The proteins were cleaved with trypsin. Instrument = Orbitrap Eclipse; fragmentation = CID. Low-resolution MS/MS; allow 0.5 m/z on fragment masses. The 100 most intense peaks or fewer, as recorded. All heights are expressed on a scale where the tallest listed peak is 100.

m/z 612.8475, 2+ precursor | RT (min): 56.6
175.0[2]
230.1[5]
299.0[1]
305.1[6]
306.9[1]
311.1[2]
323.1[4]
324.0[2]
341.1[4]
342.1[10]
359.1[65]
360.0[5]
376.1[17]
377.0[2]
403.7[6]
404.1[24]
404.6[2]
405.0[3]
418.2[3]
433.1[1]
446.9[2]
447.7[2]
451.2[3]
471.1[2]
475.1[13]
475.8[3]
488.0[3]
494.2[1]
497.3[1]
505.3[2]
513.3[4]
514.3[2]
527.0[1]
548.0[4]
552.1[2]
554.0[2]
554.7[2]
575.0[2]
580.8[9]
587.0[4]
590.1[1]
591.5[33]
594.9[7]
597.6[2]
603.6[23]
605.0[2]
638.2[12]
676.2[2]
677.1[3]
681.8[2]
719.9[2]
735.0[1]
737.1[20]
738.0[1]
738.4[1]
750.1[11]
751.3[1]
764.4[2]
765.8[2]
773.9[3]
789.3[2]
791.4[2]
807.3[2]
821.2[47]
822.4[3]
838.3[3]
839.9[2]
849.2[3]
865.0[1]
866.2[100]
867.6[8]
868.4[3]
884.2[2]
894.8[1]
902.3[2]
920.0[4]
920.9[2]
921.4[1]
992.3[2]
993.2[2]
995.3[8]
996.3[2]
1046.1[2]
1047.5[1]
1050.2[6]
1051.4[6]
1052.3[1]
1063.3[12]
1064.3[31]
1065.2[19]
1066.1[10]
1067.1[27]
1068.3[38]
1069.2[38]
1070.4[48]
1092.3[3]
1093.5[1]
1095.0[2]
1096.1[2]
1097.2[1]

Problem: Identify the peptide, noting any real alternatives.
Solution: (+304.21)-VAYVEPSR
How sure: 0.99

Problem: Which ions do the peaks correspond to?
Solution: 866.2 b5; 359.1 y3; 821.2 y7; 404.1 b1; 603.6 precursor-H2O++; 737.1 b4; 376.1 a1; 475.1 b2; 638.2 b3; 750.1 y6; 342.1 y3-NH3; 360.0 y3 13C; 587.0 y5; 822.4 y7 13C; 838.3 a5; 488.0 y4; 738.0 b4 13C

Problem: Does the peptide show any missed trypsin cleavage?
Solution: Zero.